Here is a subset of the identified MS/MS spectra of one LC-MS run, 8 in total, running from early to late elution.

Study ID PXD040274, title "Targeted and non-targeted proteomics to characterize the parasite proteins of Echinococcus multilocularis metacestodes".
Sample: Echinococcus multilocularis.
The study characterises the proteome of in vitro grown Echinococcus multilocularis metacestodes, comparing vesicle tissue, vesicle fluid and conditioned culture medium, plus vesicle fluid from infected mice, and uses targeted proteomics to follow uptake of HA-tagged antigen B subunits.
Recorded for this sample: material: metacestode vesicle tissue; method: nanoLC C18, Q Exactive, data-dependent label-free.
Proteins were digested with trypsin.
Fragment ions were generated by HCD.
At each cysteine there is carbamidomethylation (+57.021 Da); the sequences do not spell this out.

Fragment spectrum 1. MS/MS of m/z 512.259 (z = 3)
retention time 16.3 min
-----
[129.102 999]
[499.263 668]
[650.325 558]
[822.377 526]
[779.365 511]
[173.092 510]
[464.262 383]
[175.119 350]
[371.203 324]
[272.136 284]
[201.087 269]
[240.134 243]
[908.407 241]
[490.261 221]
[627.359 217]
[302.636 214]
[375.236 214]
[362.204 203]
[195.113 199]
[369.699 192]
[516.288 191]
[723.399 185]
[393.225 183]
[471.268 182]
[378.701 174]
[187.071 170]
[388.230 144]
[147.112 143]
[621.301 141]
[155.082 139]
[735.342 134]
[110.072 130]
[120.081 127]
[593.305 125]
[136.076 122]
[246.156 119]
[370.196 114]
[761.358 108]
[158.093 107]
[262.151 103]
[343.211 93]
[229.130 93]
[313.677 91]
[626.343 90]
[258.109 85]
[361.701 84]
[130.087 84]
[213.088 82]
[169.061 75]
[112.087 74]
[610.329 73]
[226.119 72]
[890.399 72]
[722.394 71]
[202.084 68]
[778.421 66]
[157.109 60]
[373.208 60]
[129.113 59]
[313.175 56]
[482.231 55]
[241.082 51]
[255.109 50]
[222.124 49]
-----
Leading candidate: RDVQKEEGEAFAR (99%)
Molecular formula: C64H103N21O23; Explained intensity: 55%; Bond coverage: 11 of 12; Taxon: Echinococcus multilocularis; Precursor neutral mass: 1533.755 Da
Explained peaks:
112.087,Imm-R-NH3
120.081,Imm-F
129.113,a1
157.109,y1-H2O
158.093,y1-NH3
169.061,int(EG-H2O)
173.092,int(EA-CO)
175.119,y1
187.071,int(EG)
201.087,int(EA)
229.130,y2-NH3
246.156,y2
255.109,b2-NH3
258.109,int(GEA)
272.136,b2
343.211,a3
369.699,b6-H2O^2
371.203,b3
378.701,b6^2
393.225,y3
464.262,y4
471.268,a4
482.231,b4-NH3
499.263,b4
593.305,y5
610.329,b5-NH3
627.359,b5
650.325,y6
761.358,y7-H2O
779.365,y7
890.399,y8-H2O
908.407,y8

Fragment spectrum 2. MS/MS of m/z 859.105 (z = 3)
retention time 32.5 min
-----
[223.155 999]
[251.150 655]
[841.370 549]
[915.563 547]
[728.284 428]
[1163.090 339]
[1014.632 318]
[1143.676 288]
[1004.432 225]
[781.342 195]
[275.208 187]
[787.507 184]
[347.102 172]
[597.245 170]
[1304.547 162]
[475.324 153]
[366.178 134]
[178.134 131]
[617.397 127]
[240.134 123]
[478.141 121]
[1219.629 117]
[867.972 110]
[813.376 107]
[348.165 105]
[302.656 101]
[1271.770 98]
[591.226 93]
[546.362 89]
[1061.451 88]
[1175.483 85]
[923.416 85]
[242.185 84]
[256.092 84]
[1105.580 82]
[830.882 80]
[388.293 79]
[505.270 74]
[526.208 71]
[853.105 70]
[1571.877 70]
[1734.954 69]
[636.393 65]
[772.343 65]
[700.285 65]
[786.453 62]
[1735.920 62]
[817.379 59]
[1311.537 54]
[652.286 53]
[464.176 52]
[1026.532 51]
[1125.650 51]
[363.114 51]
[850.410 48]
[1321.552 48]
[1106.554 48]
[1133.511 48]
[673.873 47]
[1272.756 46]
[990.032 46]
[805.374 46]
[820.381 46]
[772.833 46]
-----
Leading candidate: HIDCAMIYGNEKEVGAGIAASLKK (99%)
Molecular formula: C111H183N31O35S2; Explained intensity: 84%; Bond coverage: 20 of 23; Taxon: Echinococcus multilocularis; Precursor neutral mass: 2574.293 Da
Explained peaks:
223.155,a2
242.185,int(LK)
251.150,b2
275.208,y2
347.102,int(DCA)
348.165,b3-H2O
363.114,int(CAM)
366.178,b3
388.293,y3
464.176,int(YGNE)
475.324,y4
478.141,int(DCAM)
526.208,b4
546.362,y5
597.245,b5
617.397,y6
636.393,y13^2
728.284,b6
772.343,b13-H2O^2
772.833,b13-NH3^2
781.342,b13^2
787.507,y8
813.376,a7
830.882,b14^2
841.370,b7
853.105,prec-H2O^3
867.972,y17^2
915.563,y10
923.416,b17^2
990.032,y19^2
1004.432,b8
1014.632,y11
1061.451,b9
1105.580,y21^2
1125.650,y12-H2O
1143.676,y12
1163.090,y22^2
1219.629,y23^2
1271.770,y13
1304.547,b11
1571.877,y16
1734.954,y17

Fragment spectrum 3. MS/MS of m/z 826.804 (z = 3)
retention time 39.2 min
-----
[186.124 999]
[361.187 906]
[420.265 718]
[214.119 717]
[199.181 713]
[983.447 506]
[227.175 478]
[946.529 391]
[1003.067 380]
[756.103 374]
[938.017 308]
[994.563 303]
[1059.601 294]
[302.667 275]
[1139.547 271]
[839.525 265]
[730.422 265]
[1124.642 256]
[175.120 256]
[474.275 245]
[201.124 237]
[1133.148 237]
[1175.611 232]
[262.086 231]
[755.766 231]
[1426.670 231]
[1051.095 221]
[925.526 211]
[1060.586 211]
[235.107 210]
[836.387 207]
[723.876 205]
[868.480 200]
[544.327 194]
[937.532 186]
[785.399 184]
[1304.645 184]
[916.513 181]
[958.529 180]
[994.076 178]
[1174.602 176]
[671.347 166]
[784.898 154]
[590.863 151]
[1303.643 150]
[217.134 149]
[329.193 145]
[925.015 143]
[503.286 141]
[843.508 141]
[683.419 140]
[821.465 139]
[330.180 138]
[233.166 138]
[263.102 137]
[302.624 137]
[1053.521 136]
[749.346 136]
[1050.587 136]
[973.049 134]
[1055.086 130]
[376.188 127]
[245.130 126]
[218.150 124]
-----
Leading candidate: NVFIIGATNRPDIIDGAILRPGR (90%)
Molecular formula: C110H184N34O31; Explained intensity: 54%; Bond coverage: 8 of 22; Taxon: Echinococcus multilocularis; Precursor neutral mass: 2477.390 Da
Explained peaks:
175.120,y1
186.124,a2
199.181,int(II-CO)
214.119,b2
227.175,int(II)
329.193,y3
361.187,b3
420.265,y8^2
474.275,b4
590.863,y11^2
755.766,y21^3
756.103,y21^3 iso1
839.525,y8
937.532,y9-NH3
938.017,y18-NH3^2
946.529,y18^2
994.076,y19-H2O^2
994.563,y19-NH3^2
1003.067,y19^2
1051.095,y20-NH3^2
1059.601,y20^2
1124.642,y21-NH3^2
1133.148,y21^2

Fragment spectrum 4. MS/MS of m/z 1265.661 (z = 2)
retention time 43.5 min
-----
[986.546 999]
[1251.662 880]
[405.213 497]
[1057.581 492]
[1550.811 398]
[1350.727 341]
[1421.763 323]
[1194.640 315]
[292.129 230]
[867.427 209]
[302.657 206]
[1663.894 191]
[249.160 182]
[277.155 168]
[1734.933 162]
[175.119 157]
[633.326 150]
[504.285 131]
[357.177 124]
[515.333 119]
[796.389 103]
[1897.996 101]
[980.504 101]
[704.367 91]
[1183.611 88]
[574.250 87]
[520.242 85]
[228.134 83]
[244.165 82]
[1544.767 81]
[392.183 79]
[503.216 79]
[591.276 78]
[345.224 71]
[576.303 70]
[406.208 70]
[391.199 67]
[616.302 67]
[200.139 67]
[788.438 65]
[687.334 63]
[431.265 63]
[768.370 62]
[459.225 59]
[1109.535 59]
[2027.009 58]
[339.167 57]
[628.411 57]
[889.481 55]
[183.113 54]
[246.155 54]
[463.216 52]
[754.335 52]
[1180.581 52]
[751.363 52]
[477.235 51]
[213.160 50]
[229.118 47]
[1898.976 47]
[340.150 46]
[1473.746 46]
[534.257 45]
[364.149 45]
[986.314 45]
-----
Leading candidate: LYQVEYAIEAVGHAPTCLGIVAR (99%)
Molecular formula: C114H180N30O33S; Explained intensity: 84%; Bond coverage: 20 of 22; Taxon: Echinococcus multilocularis; Precursor neutral mass: 2529.307 Da
Explained peaks:
175.119,y1
200.139,int(QV-CO)
213.160,int(IV)
228.134,int(QV)
229.118,int(VE)
246.155,y2
249.160,a2
277.155,b2
292.129,int(YQ)
339.167,int(QVE-H2O)
345.224,y3
357.177,int(QVE)
364.149,int(EYA)
391.199,int(YQV)
392.183,int(VEY)
405.213,b3
463.216,int(VEYA)
477.235,int(EYAI)
504.285,b4
515.333,y5
520.242,int(YQVE)
616.302,b5-NH3
628.411,y6
633.326,b5
788.438,y7
796.389,b6
867.427,b7
889.481,y8
980.504,b8
986.546,y9
1057.581,y10
1109.535,b9
1180.581,b10
1194.640,y11
1251.662,y12
1350.727,y13
1421.763,y14
1473.746,b13
1544.767,b14
1550.811,y15
1663.894,y16
1734.933,y17
1897.996,y18
2027.009,y19

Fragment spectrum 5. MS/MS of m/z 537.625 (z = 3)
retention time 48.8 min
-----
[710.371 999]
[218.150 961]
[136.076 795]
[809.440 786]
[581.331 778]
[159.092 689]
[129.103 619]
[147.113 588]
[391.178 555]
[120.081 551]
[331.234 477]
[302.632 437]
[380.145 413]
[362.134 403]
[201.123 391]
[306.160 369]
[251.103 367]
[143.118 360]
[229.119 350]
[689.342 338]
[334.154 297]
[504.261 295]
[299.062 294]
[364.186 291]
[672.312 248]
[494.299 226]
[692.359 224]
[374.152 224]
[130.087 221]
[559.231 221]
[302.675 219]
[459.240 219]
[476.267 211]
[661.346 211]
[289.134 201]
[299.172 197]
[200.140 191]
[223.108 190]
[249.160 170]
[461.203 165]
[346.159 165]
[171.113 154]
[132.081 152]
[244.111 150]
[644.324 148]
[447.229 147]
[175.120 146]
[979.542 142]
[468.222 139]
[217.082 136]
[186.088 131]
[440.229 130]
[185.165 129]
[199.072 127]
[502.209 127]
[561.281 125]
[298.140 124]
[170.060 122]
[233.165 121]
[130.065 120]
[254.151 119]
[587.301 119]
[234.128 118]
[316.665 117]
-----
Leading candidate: WFGIQGLVESYIAK (99%)
Molecular formula: C78H115N17O20; Explained intensity: 75%; Bond coverage: 12 of 13; Taxon: Echinococcus multilocularis; Precursor neutral mass: 1609.853 Da
Explained peaks:
120.081,Imm-F
129.103,y1-H2O
130.087,y1-NH3
136.076,Imm-Y
143.118,int(GI-CO)
147.113,y1
159.092,Imm-W
171.113,int(GI)
186.088,int(QG)
199.072,int(ES-H2O)
200.140,y2-H2O
201.123,y2-NH3
217.082,int(ES)
218.150,y2
223.108,int(SY-CO)
229.119,int(VE)
251.103,int(SY)
299.172,int(GIQ)
306.160,a2
331.234,y3
334.154,b2
362.134,int(ESY-H2O)
364.186,int(SYI)
380.145,int(ESY)
391.178,b3
476.267,a4
494.299,y4
504.261,b4
581.331,y5
661.346,a6
672.312,b6-NH3
689.342,b6
692.359,y6-H2O
710.371,y6
809.440,y7
979.542,y9

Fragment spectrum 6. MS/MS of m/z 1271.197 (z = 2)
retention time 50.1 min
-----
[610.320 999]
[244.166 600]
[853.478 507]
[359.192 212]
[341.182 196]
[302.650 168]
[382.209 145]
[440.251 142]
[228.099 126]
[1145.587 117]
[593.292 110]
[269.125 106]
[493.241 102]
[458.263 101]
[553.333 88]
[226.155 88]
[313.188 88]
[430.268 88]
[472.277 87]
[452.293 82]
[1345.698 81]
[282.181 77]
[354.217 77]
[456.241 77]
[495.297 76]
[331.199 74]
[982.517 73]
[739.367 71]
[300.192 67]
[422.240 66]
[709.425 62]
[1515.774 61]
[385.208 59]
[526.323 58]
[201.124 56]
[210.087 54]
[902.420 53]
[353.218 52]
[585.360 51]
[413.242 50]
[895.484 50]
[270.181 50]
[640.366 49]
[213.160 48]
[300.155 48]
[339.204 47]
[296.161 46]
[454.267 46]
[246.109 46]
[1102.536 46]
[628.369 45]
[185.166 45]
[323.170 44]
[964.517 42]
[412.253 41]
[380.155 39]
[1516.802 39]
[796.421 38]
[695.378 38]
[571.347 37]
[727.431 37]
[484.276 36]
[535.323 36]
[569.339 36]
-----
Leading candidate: GTSLVLGVDALGLSIYEPGNLLDPK (99%)
Molecular formula: C115H189N27O37; Explained intensity: 73%; Bond coverage: 13 of 24; Taxon: Echinococcus multilocularis; Precursor neutral mass: 2540.379 Da
Explained peaks:
185.166,int(LV-CO)
201.124,int(SL)
213.160,int(LV)
226.155,y2-H2O
228.099,b3-H2O
244.166,y2
246.109,b3
269.125,int(PGN)
270.181,int(VLG)
282.181,int(SLV-H2O)
300.155,int(DAL)
300.192,int(SLV)
331.199,a4
341.182,b4-H2O
359.192,b4
382.209,int(PGNL)
385.208,int(LGVD)
430.268,a5
440.251,b5-H2O
454.267,y4-H2O
458.263,b5
472.277,y4
553.333,b6-H2O
571.347,b6
585.360,y5
610.320,int(PGNLLD)
628.369,b7
709.425,b8-H2O
727.431,b8
853.478,y8
895.484,b10-H2O
964.517,y9-H2O
982.517,y9
1145.587,y10
1345.698,y12

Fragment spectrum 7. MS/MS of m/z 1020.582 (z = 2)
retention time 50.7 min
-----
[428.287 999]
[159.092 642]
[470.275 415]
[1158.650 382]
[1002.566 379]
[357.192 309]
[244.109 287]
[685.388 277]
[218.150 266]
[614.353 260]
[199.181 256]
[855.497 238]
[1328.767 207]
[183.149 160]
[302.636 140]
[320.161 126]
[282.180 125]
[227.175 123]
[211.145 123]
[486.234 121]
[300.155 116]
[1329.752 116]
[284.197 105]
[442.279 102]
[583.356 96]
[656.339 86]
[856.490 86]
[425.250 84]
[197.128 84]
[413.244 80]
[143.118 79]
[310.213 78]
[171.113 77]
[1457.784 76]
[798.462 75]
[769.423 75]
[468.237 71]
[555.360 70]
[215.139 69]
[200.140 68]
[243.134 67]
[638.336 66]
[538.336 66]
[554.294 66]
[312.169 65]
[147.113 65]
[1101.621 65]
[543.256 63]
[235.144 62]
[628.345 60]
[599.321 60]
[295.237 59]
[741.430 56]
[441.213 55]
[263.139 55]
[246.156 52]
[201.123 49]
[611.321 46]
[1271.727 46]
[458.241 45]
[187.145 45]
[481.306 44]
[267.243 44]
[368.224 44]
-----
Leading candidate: LIWGLEGLGVFGLAGEPIAK (99%)
Molecular formula: C98H154N22O25; Explained intensity: 77%; Bond coverage: 15 of 19; Taxon: Echinococcus multilocularis; Precursor neutral mass: 2039.149 Da
Explained peaks:
143.118,int(GL-CO)
147.113,y1
159.092,Imm-W
171.113,int(GL)
183.149,int(PI-CO)
199.181,a2
200.140,y2-H2O
201.123,y2-NH3
211.145,int(PI)
215.139,int(LE-CO)
218.150,y2
227.175,b2
243.134,int(LE)
244.109,int(WG)
282.180,int(PIA)
300.155,int(GLE)
357.192,int(IWG)
428.287,y4
442.279,a4
470.275,b4
486.234,int(WGLE)
555.360,a5
583.356,b5
614.353,y6
685.388,y7
741.430,a7
769.423,b7
798.462,y8
855.497,y9
1002.566,y10
1101.621,y11
1158.650,y12
1271.727,y13
1328.767,y14
1457.784,y15

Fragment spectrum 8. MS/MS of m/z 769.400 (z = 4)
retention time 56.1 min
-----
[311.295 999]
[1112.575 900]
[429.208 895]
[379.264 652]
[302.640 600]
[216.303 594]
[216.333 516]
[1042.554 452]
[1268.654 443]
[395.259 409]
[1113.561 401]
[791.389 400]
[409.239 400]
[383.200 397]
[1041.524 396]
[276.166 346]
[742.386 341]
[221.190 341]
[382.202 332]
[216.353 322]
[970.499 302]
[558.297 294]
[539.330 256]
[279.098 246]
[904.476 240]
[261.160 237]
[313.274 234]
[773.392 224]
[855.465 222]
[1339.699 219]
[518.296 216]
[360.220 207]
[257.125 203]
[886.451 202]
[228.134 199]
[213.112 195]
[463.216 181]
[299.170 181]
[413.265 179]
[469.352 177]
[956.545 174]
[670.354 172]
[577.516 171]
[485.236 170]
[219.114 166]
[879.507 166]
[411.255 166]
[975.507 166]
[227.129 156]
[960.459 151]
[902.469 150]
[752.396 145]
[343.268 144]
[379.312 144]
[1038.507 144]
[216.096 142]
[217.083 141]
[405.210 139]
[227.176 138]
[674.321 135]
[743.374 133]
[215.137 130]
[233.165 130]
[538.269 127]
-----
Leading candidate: QSLFVSEIALYDIANAAGVAADLSHIETR (99%)
Molecular formula: C136H216N36O45; Explained intensity: 34%; Bond coverage: 14 of 28; Precursor neutral mass: 3073.571 Da
Explained peaks:
216.096,b2
228.134,int(AGV)
257.125,int(ANA)
276.166,y2
299.170,int(IAN)
405.210,y3
463.216,int(FVSE)
518.296,y4
558.297,b5-NH3
670.354,y13^2
742.386,y6
773.392,b7-H2O
791.389,b7
855.465,y7
886.451,b8-H2O
904.476,b8
970.499,y8
975.507,b9
1041.524,y9
1112.575,y10
1268.654,y12
1339.699,y13